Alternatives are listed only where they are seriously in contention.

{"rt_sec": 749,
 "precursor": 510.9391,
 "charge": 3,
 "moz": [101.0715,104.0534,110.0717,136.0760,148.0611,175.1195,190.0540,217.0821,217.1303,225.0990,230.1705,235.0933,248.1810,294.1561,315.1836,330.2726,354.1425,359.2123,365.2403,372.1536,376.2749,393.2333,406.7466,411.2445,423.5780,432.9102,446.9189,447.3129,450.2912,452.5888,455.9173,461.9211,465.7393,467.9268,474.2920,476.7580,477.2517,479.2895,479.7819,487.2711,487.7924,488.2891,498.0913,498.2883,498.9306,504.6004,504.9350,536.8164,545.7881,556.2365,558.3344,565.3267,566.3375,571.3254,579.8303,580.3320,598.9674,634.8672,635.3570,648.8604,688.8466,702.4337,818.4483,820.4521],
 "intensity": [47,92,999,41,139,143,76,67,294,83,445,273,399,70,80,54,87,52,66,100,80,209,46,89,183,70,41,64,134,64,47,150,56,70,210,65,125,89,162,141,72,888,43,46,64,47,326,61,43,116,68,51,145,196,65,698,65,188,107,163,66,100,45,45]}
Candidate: [+229.1629]-EQMK[+229.1629]PSHSE - firm, 99%
Mods: a TMT 6/10/11-plex tag on the N-terminus and a TMT 6/10/11-plex tag on K4
Chemical formula: C59[13C]8H109N15[15N]2O21S
Theoretical neutral mass: 1529.7914 Da
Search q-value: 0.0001
Residues whose order the peaks leave open: M3-K4
Assigned peaks:
110.0717: Imm-H
488.2891: b4++
580.3320: b6++
230.1705: intact tag
504.9350: p-H2O+++
235.0933: y2
571.3254: b6-H2O++
648.8604: b7++
479.7819: b4-NH3++
487.2711: b2
148.0611: y1
556.2365: y5
372.1536: y3
104.0534: Imm-M
479.2895: b4-H2O++
354.1425: y3-H2O
225.0990: internal SH
217.0821: y2-H2O
536.8164: b5++
359.2123: b1
101.0715: Imm-Q

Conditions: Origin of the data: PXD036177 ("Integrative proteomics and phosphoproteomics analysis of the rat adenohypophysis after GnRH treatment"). organism=Rattus norvegicus. Sample conditions: material: adenohypophysis; multiplexed conditions: negative control and GnRH (gonadorelin) treated. The protein sample was treated with trypsin for digestion. The instrument in this experiment was Q Exactive HF; ions were fragmented by HCD.